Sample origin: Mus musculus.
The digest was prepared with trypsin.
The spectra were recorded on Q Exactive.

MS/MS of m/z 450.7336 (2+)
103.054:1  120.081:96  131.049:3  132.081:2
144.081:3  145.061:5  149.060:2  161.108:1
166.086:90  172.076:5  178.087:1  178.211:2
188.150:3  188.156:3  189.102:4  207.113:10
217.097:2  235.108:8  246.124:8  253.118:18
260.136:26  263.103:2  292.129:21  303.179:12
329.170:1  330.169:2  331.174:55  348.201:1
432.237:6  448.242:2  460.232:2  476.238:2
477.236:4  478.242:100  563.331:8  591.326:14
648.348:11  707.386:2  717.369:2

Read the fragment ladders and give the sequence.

The 2+ precursor at m/z 450.7336 corresponds to a neutral mass of 899.453 Da.

b series read N-terminus first; origin at a proton (1.007):
b1 260.136: +259.129 = D with the terminal +144.10
b2 331.174: +71.038 = A
b3 478.242: +147.068 = F
b4 591.326: +113.084 = L/I
b5 648.348: +57.022 = G
Beyond the last b ion, up to the whole peptide (MH+, less water): 234.10 = maybe A + Y, or F + S, or H + P; order not shown

Reading, N- to C-terminus: (+144.10)-DAFLG(234.10 Da) (unresolved stretches are given as masses). L stands for leucine or isoleucine, which have the same mass.

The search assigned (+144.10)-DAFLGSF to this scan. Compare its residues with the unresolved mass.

- SF: calculated 234.100, observed 234.10
Its calculated mass is 899.451 Da, and the precursor gives 899.453.

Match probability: 0.99
Ions assigned:
120.081  imm(F)
145.061  internal-GS
166.086  y1
235.108  y2-H2O
253.118  y2
260.136  b1
292.129  y3-H2O
303.179  a2
331.174  b2
460.232  b3-H2O
478.242  b3
563.331  a4
591.326  b4
648.348  b5
717.369  b6-H2O